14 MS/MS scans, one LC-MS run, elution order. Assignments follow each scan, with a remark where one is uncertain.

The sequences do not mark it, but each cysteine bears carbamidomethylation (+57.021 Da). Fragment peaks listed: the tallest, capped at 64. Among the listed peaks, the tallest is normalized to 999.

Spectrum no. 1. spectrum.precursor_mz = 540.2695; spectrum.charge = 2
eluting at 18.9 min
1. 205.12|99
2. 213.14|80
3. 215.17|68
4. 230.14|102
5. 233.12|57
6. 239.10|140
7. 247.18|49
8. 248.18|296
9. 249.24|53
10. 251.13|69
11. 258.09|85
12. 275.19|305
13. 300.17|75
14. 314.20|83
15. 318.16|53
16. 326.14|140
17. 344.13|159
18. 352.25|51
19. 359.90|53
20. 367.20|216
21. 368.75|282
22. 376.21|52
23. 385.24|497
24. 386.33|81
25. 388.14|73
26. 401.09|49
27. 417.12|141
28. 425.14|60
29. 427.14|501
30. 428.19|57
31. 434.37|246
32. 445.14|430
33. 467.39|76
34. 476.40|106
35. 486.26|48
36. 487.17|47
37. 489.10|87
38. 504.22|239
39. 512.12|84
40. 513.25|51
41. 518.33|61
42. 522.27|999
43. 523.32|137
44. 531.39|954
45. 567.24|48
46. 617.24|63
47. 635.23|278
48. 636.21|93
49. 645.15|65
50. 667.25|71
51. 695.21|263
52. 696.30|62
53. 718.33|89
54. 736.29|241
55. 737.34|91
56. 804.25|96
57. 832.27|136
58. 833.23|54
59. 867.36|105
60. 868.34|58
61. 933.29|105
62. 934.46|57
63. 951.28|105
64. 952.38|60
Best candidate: ET(-18.01)MTIHHTK (prob. 65%) / E(-18.01)TMTIHHTK (prob. 25%)
The fragments leave the site open.
Observed mass: 1078.524 Da
What each peak is under the best match:
b2	213.14
y2-18	230.14
y2	248.18
y5^2	318.16
b3	344.13
y3-18	367.20
y6^2	368.75
y3	385.24
y3 isotope	386.33
a4 or b7^2	417.12
b4-18	427.14
b4-18 isotope	428.19
y7^2	434.37
b4	445.14
y4-18	504.22
y4	522.27
y4 isotope	523.32
prec-18^2	531.39
y5-18	617.24
y5	635.23
y5 isotope	636.21
a6	667.25
b6	695.21
b6 isotope	696.30
y6-18	718.33
y6	736.29
y6 isotope	737.34
a7	804.25
b7	832.27
b7 isotope	833.23
y7	867.36
y7 isotope	868.34
b8	933.29
b8 isotope	934.46

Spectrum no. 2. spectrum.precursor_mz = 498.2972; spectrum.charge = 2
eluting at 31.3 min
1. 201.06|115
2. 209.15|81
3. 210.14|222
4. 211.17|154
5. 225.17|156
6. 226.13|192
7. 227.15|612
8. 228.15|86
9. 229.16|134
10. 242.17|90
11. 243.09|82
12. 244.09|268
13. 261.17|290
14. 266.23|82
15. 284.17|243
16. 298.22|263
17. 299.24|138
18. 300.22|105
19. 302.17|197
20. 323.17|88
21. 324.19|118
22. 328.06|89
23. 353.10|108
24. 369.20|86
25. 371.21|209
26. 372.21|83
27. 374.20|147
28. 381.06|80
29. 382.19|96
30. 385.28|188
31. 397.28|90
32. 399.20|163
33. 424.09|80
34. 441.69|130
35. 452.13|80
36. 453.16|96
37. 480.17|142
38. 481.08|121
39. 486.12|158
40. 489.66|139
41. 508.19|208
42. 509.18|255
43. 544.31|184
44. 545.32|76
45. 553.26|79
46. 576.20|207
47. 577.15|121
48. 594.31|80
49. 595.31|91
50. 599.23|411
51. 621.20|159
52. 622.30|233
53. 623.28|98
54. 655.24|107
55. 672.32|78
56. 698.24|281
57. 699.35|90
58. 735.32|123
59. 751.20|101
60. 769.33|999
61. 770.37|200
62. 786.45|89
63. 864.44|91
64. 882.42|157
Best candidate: LLAVLDSHK (prob. 99%)
Modified residues: none
Molecular formula: C45H78N12O13
Calculated monoisotopic mass: 994.5811 Da
Observed mass: 994.580 Da
What each peak is:
b2-18	209.15
b2	227.15
y2	284.17
b3	298.22
y3-18	353.10
y3	371.21
y7^2	385.28
b4	397.28
y8^2	441.69
y4	486.12
y5	599.23
y6	698.24
y6 isotope	699.35
y7	769.33
y7 isotope	770.37
y8-18	864.44
y8	882.42

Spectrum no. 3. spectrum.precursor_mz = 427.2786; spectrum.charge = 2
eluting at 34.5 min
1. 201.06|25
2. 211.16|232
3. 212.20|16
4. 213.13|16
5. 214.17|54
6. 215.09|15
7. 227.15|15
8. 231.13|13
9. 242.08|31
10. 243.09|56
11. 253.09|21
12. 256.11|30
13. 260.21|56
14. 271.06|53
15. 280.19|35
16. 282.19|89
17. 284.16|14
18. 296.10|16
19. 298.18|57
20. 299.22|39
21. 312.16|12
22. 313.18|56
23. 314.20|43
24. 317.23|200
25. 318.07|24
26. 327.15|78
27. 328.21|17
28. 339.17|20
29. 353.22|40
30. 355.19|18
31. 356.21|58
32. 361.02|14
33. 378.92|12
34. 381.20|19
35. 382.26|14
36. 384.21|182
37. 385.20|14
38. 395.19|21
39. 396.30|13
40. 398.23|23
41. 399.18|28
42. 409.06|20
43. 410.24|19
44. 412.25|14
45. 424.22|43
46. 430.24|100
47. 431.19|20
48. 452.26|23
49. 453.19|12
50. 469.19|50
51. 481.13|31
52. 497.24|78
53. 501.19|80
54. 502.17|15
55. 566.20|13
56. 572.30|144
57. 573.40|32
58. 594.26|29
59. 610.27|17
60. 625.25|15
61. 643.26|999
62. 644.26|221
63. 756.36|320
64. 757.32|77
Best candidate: PIAAAIGIK (prob. 99%)
Modified residues: none
Molecular formula: C40H72N10O10
Calculated monoisotopic mass: 852.5433 Da
Observed mass: 852.543 Da
What each peak is:
b2	211.16
y2-17	243.09
y2	260.21
b3	282.19
y3	317.23
b4	353.22
b5	424.22
y4	430.24
y4 isotope	431.19
y5	501.19
y5 isotope	502.17
y6	572.30
y6 isotope	573.40
b7	594.26
y7	643.26
y7 isotope	644.26
y8	756.36
y8 isotope	757.32

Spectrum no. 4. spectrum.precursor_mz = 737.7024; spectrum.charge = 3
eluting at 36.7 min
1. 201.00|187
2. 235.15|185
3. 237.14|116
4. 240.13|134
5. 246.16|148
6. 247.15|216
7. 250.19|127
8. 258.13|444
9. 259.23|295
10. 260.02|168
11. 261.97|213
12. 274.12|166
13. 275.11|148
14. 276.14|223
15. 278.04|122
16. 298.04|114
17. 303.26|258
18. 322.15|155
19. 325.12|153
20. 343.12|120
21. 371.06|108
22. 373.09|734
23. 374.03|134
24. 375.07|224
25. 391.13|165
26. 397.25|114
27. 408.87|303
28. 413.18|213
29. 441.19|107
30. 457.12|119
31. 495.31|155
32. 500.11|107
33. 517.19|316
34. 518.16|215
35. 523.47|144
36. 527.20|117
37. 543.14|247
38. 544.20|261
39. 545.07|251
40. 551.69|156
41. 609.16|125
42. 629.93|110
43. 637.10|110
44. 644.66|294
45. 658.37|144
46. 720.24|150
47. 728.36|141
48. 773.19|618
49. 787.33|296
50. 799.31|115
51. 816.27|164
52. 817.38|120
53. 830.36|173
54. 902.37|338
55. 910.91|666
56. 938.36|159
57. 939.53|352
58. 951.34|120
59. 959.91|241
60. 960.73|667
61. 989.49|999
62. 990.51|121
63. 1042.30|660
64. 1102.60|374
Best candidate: KYVCDTSVVLNDALDEGRR as its M+1 isotope (prob. 80%) / KYVCDTSVVLN(+0.98)DALDEGRR (prob. 20%)
The 1 Da shift has two readings: isotope or deamidation.
Observed mass: 2210.085 Da (M+1 peak)
What each peak is under the best match:
b2-18	274.12
b4^2	276.14
y6^2 or b3-18	373.09
b3	391.13
y7^2	408.87
y4	517.19
y9^2	523.47
y6-17	728.36
y14^2	773.19
y7	816.27
y15^2	830.36
y16^2	910.91
y17^2	959.91

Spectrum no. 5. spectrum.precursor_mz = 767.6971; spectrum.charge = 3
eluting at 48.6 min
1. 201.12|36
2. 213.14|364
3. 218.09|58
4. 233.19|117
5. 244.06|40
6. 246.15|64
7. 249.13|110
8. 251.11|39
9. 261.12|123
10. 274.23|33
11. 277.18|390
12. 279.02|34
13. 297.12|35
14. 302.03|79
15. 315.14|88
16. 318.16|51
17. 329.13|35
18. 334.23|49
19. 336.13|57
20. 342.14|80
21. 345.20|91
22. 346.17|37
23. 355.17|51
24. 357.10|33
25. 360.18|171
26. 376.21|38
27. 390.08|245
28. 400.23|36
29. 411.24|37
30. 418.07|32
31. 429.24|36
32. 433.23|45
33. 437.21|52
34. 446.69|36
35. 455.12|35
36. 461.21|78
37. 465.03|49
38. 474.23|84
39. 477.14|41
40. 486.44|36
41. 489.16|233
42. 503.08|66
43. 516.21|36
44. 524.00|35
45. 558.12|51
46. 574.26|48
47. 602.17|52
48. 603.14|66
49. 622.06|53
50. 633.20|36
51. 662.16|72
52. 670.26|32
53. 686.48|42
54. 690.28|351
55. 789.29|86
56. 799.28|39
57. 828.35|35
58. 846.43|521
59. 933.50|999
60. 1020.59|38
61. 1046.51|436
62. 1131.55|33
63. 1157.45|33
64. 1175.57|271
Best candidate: YPGFMFWLGADSEHGLHHAK as its M+1 isotope (prob. 90%)
Modified residues: none
Molecular formula: C108H146N28O27S
Calculated monoisotopic mass: 2299.0633 Da
Observed mass: 2300.069 Da (M+1 peak)
What each peak is:
y2-17	201.12
y2	218.09
a2 or b4^2	233.19
b2	261.12
b3	318.16
y3	355.17
y4-18	474.23
y13^2	686.48
y7	799.28
y18^2	1020.59

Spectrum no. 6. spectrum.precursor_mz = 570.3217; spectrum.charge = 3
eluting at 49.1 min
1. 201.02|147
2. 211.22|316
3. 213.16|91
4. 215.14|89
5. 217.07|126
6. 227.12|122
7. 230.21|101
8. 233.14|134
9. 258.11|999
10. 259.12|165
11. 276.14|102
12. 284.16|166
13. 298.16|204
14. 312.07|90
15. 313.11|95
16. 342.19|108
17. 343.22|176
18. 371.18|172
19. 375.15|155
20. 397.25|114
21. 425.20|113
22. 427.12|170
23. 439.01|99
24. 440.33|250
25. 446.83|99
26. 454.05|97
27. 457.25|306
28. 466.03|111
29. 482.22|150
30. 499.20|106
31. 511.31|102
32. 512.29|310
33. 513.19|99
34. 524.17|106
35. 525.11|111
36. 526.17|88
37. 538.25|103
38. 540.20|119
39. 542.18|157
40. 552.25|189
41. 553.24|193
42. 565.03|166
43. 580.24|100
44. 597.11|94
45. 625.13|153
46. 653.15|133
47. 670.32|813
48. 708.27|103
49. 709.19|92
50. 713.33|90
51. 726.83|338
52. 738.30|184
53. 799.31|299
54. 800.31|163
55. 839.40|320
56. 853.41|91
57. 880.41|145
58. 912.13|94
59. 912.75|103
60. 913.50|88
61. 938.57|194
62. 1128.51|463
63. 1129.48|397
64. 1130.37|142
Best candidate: SGIIPISELSSLHVEK (prob. 99%)
Modified residues: none
Molecular formula: C76H129N19O25
Calculated monoisotopic mass: 1707.9407 Da
Observed mass: 1707.943 Da
Cleavage: one end was not made by the enzyme
What each peak is:
b3	258.11
y2	276.14
y5^2	313.11
a4	343.22
b4	371.18
y3	375.15
b9-18^2 or y12^3	446.83
y8^2	457.25
b10^2	499.20
y4	512.29
y4 isotope	513.19
y10^2	565.03
y12^2	670.32
y13^2	726.83
y7	799.31
y7 isotope	800.31
y10	1128.51
y10 isotope	1129.48

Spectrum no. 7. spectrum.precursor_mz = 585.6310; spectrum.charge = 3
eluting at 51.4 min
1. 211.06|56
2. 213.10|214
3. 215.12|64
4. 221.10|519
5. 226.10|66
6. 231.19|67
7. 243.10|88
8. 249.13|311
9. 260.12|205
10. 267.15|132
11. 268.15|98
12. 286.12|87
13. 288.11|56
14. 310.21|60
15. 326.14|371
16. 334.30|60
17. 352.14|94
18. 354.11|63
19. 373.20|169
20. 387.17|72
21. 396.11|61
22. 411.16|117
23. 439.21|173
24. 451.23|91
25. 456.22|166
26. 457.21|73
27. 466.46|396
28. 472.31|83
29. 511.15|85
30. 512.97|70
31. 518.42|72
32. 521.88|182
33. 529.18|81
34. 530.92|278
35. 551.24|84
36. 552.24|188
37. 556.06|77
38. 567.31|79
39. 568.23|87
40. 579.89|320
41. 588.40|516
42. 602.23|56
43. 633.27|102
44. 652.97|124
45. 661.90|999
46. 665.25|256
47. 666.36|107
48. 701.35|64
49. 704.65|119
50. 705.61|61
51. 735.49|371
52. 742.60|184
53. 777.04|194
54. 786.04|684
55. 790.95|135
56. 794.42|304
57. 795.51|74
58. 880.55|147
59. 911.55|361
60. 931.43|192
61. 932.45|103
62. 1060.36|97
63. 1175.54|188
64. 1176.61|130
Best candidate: ALTFFN(+0.98)EHELTYLR (prob. 98%)
Modified residues: deamidation on N6
Molecular formula: C82H119N19O24
Calculated monoisotopic mass: 1753.8675 Da
Observed mass: 1753.871 Da
What each peak is:
y3^2	226.10
b3	286.12
y2	288.11
y8^3	354.11
y3	451.23
y7^2	466.46
b8-18^2	472.31
y8-18^2	521.88
y8^2	530.92
y4	552.24
prec-18^3	579.89
y9^2	588.40
b10^2	602.23
b11^2 or y10-18^2	652.97
y10^2	661.90
y5	665.25
y5 isotope	666.36
y11^2	735.49
y12-18^2	777.04
y12^2	786.04
b13^2	790.95
y6	794.42
y6 isotope	795.51
y7	931.43
y7 isotope	932.45
y8	1060.36
y9	1175.54
y9 isotope	1176.61

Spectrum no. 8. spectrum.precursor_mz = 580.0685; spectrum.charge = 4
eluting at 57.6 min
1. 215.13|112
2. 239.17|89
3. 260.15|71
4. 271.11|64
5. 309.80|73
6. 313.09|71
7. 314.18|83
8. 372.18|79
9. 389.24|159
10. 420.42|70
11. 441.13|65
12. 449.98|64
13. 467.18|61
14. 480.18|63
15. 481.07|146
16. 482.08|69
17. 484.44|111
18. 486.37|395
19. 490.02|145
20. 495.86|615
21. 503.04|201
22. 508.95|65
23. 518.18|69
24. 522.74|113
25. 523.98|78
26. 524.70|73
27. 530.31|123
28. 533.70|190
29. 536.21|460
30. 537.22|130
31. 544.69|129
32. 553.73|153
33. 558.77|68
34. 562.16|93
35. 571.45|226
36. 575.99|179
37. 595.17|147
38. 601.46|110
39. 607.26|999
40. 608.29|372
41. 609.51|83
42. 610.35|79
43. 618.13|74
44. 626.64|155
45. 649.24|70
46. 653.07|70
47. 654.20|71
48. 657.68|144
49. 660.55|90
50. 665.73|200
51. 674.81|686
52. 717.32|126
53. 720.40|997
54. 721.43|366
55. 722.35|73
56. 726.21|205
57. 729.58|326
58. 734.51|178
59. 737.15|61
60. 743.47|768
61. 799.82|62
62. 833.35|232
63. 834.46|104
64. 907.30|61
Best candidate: QAMKPDT(-18.01)IHTLEHLLAFTIR (prob. 50%) / QAMKPD(-18.01)TIHTLEHLLAFTIR (prob. 25%) / QAMKPDTIHT(-18.01)LEHLLAFTIR (prob. 5%) / something unlisted (prob. 20%)
The fragments leave the site open.
Observed mass: 2316.245 Da
What each peak is under the best match:
y2-17	271.11
b3-18	313.09
y3-17	372.18
y3	389.24
b4-18	441.13
y12^3	484.44
b13^3	495.86
y4-18	518.18
y4	536.21
y4 isotope	537.22
b10-17^2 or b10-18^2	544.69
b10^2	553.73
y5	607.26
y5 isotope	608.29
b6-17	654.20
b12^2	674.81
y6	720.40
y6 isotope	721.43
y12^2 or a7	726.21
y7	833.35
y7 isotope	834.46

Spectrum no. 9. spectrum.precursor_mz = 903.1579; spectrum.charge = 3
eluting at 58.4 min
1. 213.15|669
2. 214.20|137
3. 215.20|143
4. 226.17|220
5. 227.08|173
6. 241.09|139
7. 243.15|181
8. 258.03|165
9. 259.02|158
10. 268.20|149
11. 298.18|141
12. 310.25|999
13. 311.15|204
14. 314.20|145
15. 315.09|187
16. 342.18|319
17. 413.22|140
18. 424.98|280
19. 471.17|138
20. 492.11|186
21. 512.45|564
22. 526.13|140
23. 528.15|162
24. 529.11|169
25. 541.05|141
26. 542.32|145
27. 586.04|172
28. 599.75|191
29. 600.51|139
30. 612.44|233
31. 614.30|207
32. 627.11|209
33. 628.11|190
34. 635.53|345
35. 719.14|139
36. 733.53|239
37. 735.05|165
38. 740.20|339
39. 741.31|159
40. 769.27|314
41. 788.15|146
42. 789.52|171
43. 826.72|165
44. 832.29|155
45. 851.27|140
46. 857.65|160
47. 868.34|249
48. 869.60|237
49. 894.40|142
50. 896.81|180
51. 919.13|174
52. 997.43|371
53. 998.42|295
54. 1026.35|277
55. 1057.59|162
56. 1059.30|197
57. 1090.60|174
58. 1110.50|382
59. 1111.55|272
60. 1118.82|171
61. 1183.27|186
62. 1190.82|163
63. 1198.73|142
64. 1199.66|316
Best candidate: LVEEGKLTAQEALTLIEKLDSDYK as its M+1 isotope (prob. 99%)
Modified residues: none
Molecular formula: C120H200N28O42
Calculated monoisotopic mass: 2705.4375 Da
Observed mass: 2706.452 Da (M+1 peak)
What each peak is:
b2	213.15
y2	310.25
a3 or y5^2	314.20
b3	342.18
y3	424.98
b4	471.17
y4	512.45
b5	528.15
b11^2	599.75
y10^2	612.44
y5	627.11
b12^2	635.53
b14-18^2	733.53
y6	740.20
y6 isotope	741.31
b7	769.27
y22^3	832.29
y7	868.34
prec-18^3	896.81
y16^2	919.13
y8	997.43
y8 isotope	998.42
y18^2	1026.35
y9	1110.50
y9 isotope	1111.55
y20^2	1118.82
y21^2	1183.27

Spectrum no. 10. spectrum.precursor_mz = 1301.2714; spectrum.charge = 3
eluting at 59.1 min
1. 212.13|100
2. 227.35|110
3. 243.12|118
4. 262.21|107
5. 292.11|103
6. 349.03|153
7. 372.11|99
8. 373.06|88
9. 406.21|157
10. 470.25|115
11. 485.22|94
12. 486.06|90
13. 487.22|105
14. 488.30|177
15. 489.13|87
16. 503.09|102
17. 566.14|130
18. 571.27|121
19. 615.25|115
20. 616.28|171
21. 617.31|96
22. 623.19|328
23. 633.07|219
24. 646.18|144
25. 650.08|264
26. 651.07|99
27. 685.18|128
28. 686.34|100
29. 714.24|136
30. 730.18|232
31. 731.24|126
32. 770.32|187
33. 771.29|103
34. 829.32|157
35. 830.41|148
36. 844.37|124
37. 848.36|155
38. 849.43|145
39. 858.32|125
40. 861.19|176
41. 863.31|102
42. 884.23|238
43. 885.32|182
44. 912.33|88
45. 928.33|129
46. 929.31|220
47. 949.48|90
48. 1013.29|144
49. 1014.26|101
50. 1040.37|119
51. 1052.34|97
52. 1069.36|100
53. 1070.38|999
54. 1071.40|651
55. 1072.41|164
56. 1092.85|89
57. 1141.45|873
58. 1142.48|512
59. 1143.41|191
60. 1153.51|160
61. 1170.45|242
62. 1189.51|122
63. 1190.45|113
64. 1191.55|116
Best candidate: YDANGEPNPEFELNQPVYQGASILIAGENFGCGSSR as its M+1 isotope (prob. 85%) / something unlisted (prob. 15%)
Modified residues: only the fixed ones
Molecular formula: C169H250N46O59S
Calculated monoisotopic mass: 3899.7697 Da
Observed mass: 3900.792 Da (M+1 peak)
What each peak is:
y2	262.21
y3	349.03
y4	406.21
b5-18	503.09
y5	566.14
y11^2	571.27
y6	623.19
b6	650.08
b6 isotope	651.07
b7-17	730.18
b7-17 isotope	731.24
y7	770.32
y7 isotope	771.29
y17^2	848.36
b8	861.19
y8	884.23
y18^2	912.33
y9	1013.29
y9 isotope	1014.26
y10-18	1052.34
b10-18	1069.36
y10	1070.38
y10 isotope	1071.40
y11	1141.45
y11 isotope	1142.48

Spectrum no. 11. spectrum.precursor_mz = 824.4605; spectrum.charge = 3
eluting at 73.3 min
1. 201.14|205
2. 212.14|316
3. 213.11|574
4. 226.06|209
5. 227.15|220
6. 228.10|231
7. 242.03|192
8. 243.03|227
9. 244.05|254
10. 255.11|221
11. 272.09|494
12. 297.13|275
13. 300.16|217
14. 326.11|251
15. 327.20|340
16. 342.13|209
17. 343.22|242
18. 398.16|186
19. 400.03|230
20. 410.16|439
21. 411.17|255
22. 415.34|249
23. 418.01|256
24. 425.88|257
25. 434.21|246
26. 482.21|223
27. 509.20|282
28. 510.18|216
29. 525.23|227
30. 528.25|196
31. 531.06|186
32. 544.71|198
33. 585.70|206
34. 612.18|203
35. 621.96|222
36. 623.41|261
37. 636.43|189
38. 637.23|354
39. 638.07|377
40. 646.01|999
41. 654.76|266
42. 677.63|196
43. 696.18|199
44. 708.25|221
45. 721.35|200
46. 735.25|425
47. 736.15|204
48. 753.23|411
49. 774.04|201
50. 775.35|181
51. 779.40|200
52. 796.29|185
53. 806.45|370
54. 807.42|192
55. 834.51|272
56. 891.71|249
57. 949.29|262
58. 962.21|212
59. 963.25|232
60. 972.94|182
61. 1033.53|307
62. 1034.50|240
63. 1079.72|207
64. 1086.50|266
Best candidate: IVLPQALVQAFPNMGNMVISSLK as its M+1 isotope (prob. 98%)
Modified residues: none
Molecular formula: C112H188N28O30S2
Calculated monoisotopic mass: 2469.3488 Da
Observed mass: 2470.360 Da (M+1 peak)
What each peak is:
b4^2	212.14
b2	213.11
y2-18	242.03
y2-17	243.03
b3	326.11
y4	434.21
y12^2	646.01
b7	735.25
b7 isotope	736.15
b8	834.51
b10	1033.53
b10 isotope	1034.50

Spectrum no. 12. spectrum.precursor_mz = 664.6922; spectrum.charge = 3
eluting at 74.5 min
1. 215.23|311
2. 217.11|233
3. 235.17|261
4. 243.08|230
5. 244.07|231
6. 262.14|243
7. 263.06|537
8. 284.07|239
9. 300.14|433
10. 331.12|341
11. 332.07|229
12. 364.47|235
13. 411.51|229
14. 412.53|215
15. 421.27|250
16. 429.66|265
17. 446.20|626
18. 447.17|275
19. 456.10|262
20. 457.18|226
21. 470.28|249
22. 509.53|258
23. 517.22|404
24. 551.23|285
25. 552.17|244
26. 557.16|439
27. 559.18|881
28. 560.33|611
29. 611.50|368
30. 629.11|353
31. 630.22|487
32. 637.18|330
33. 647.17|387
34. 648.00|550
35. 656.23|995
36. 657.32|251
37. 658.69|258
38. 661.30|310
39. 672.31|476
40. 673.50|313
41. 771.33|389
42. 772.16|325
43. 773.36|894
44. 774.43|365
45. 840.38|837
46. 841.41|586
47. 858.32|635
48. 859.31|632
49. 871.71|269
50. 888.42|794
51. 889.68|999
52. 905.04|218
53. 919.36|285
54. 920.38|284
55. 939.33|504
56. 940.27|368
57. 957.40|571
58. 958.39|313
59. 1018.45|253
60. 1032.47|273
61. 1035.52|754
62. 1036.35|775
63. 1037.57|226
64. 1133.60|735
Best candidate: DATK(+70.04)AVDSVFDTILDALK (prob. 80%) / something unlisted (prob. 20%)
Observed mass: 1991.055 Da
What each peak is:
y2-17	243.08
b4^2	244.07
y3	331.12
b8^2	429.66
y4	446.20
b9-18^2	470.28
b5	557.16
y5	559.18
y11^2	611.50
b6	656.23
b6 isotope	657.32
prec-18^3	658.69
b12^2	661.30
y6	672.31
b7	771.33
y7	773.36
y7 isotope	774.43
b8	858.32
y8	888.42
b9	957.40
b9 isotope	958.39
y9-17	1018.45
y9	1035.52

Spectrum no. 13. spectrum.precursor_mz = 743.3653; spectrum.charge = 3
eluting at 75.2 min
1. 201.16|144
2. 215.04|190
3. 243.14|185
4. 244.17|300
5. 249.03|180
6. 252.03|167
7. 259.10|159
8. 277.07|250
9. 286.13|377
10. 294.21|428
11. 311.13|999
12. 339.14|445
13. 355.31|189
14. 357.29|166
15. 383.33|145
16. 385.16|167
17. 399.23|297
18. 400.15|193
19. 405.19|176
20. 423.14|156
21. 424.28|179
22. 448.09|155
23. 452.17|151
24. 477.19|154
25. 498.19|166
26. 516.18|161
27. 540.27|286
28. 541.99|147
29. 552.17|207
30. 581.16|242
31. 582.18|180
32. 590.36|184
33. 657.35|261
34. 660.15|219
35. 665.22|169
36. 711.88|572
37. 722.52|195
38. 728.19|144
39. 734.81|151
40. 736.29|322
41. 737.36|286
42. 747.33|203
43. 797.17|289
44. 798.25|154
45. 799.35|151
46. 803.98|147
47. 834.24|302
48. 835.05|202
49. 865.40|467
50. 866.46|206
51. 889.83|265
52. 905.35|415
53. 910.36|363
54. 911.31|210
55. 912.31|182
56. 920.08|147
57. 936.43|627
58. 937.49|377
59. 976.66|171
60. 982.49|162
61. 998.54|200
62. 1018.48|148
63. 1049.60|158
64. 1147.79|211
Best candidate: M(+15.99)ENGIVDLPATLAEALEEFK and a sodium ion in place of a proton (+21.982 Da), position not fixed by the fragments (prob. 90%)
Observed mass: 2227.074 Da
What each peak is:
a2	249.03
b2-18	259.10
b2	277.07
y2	294.21
y3-18	405.19
y3	423.14
b4	448.09
y4	552.17
b11^2	590.36
b6 or y12^2	660.15
y5	665.22
y6	736.29
b7	797.17
b7 isotope	798.25
y15^2	834.24
y7	865.40
y7 isotope	866.46
b8	910.36
b8 isotope	911.31
y8	936.43
y8 isotope	937.49
y18^2	976.66
y9	1049.60

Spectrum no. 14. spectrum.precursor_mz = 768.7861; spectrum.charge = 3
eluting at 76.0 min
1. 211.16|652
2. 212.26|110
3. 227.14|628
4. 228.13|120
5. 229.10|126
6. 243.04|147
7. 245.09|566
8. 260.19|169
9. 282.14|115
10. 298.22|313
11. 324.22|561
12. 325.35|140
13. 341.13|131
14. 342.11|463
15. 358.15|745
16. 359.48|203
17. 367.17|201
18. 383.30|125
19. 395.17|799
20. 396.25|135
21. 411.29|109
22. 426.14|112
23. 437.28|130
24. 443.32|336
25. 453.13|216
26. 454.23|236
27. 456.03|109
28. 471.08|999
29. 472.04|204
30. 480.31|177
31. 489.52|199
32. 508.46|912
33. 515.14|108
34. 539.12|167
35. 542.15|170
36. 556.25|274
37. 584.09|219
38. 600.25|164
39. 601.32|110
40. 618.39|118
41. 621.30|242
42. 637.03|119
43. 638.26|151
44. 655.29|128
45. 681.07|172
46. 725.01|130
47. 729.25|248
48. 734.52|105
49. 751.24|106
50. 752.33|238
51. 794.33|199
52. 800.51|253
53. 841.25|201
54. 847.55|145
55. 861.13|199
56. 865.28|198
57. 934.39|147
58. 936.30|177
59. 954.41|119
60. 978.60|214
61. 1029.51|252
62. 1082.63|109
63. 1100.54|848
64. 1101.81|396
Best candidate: LIDEIPIIALLATQAE(-18.01)GTTVIK (prob. 35%) / LIDEIPIIALLATQAEGT(-18.01)TVIK (prob. 30%) / LIDEIPIIALLATQAEGTT(-18.01)VIK (prob. 20%) / LIDEIPIIALLAT(-18.01)QAEGTTVIK (prob. 5%)
The fragments leave the site open.
Observed mass: 2303.336 Da
What each peak is under the best match:
b2	227.14
y2	260.19
b3-18	324.22
y3-18 or b6^2	341.13
b3	342.11
b4-18	453.13
b4	471.08
b4 isotope	472.04
b5	584.09
y6-18	600.25
y6	618.39
b12^2	638.26
y7	729.25
b7	794.33
y8	800.51
y17^2	861.13
b9	978.60
y10	1029.51
y11	1100.54

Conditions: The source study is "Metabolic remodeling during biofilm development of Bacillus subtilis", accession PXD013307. The material is from Bacillus subtilis subsp. subtilis NCIB 3610 = ATCC 6051 = DSM 10. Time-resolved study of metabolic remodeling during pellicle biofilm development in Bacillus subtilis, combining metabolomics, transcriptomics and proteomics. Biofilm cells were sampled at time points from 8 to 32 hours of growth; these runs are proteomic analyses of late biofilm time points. Sample conditions: strain: NCIB 3610; material: pellicle biofilm cells; time: 28 h. enzyme=trypsin. Fragmentation used: HCD. Fragment masses are of low resolution, good to about 0.5 m/z.